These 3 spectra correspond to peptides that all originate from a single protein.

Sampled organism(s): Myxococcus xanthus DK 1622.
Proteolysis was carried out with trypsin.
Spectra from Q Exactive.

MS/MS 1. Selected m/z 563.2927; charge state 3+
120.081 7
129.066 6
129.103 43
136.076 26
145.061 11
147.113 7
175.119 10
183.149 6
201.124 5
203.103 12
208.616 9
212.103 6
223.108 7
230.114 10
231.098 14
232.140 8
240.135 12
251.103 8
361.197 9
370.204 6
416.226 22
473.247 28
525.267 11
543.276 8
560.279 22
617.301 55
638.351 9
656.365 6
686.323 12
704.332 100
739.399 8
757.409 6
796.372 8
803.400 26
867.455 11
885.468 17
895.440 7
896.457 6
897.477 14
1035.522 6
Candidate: EKGLDLTQVSGSGPSGR [0.99]
Labelled peaks: 175.119 y1 +R, 232.140 y2 +G, 416.226 y4 +PS, 208.616 y4^2, 473.247 y5 +G, 560.279 y6 +S, 617.301 y7 +G, 704.332 y8 +S, 803.400 y9 +V, 543.276 b5, 656.365 b6 +L, 757.409 b7 +T, 885.468 b8 +Q, 686.323 y8-H2O, 240.135 b2-H2O, 525.267 b5-H2O, 638.351 b6-H2O, 739.399 b7-H2O, 370.204 b7-H2O^2, 867.455 b8-H2O, 145.061 internal SG, 212.103 internal TQ-H2O, 230.114 internal TQ

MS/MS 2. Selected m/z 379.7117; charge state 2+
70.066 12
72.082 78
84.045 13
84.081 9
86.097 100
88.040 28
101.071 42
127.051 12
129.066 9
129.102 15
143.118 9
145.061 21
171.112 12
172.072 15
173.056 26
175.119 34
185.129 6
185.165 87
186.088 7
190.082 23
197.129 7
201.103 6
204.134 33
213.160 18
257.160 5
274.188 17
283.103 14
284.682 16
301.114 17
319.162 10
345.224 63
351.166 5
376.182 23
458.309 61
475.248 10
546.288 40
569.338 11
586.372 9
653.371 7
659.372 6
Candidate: DGQLAVR [0.99]
Labelled peaks: 175.119 y1 +R, 274.188 y2 +V, 345.224 y3 +A, 458.309 y4 +L, 586.372 y5 +Q, 173.056 b2 +DG, 301.114 b3 +Q, 257.160 y2-NH3, 569.338 y5-NH3, 283.103 b3-H2O, 88.040 a1, 145.061 a2, 143.118 internal AV-CO, 171.112 internal AV, 185.129 internal LA, 186.088 internal GQ, 72.082 V immonium, 84.045 Q-NH3 immonium, 86.097 L/I immonium, 101.071 Q immonium

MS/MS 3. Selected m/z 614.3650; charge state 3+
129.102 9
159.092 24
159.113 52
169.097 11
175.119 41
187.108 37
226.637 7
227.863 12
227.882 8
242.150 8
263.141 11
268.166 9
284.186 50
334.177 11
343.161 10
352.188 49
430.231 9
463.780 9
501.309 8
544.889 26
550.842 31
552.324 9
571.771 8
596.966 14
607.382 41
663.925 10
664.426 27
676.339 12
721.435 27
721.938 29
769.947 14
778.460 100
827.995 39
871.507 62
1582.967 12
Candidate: VSVNDLIVKAVAMAVRR [0.99]
Labelled peaks: 175.119 y1 +R, 501.309 y9^2, 550.842 y10^2 +V, 607.382 y11^2 +I, 663.925 y12^2 +L, 721.435 y13^2 +D, 778.460 y14^2 +N, 827.995 y15^2 +V, 871.507 y16^2 +S, 187.108 b2 +VS, 769.947 y14-NH3^2, 169.097 b2-H2O, 268.166 b3-H2O, 159.113 a2, 242.150 internal AVA, 343.161 internal NDL, 721.938 y13^2 isotope

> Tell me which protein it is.
Acetyltransferase component of pyruvate dehydrogenase complex (pdhC, Q1D8Y6).

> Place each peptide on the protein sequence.
EKGLDLTQVSGSGPSGR (253-269), VSVNDLIVKAVAMAVRR (356-372), DGQLAVR (483-489).

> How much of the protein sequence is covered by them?
8%, that is 41 of 527 residues.